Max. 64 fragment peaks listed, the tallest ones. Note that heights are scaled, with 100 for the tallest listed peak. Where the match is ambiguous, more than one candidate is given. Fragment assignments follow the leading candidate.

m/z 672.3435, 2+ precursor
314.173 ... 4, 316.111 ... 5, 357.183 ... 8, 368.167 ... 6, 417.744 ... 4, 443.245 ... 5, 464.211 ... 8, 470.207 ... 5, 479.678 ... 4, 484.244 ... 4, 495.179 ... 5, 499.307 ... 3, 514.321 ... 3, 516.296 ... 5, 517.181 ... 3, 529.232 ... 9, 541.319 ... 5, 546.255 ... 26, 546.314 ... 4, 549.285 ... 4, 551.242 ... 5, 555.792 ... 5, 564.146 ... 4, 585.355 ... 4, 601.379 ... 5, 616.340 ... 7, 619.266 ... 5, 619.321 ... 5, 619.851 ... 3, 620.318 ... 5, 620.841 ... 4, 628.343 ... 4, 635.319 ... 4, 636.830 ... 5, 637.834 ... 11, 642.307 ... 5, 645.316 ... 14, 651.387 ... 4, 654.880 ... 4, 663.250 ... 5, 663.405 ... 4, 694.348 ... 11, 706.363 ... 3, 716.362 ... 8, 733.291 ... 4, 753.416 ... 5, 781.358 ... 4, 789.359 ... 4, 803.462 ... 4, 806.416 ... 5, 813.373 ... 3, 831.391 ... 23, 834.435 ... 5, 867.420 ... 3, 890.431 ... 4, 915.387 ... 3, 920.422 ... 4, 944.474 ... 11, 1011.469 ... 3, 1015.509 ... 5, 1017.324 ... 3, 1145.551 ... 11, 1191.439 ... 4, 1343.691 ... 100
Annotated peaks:
- y4, 546.255
- y5, 645.316
- y6, 716.362
- y7, 831.391
- y8, 944.474
- y9, 1015.509
- y11²⁺, 636.830
- b6, 628.343
- y4-NH3, 529.232
- y7-H2O, 813.373
- precursor, 1343.691
- internal-EAL, 314.173
Match: AKEALDAVPNC[+57.0215]R [almost certain]
Explained intensity: 46%
Residues whose order the peaks leave open: K2-E3, P9-R12

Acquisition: The sample comes from Arabidopsis thaliana. The protein sample was treated with trypsin for digestion. The peptide ions were fragmented by CID; the mass spectrometer was timsTOF Pro.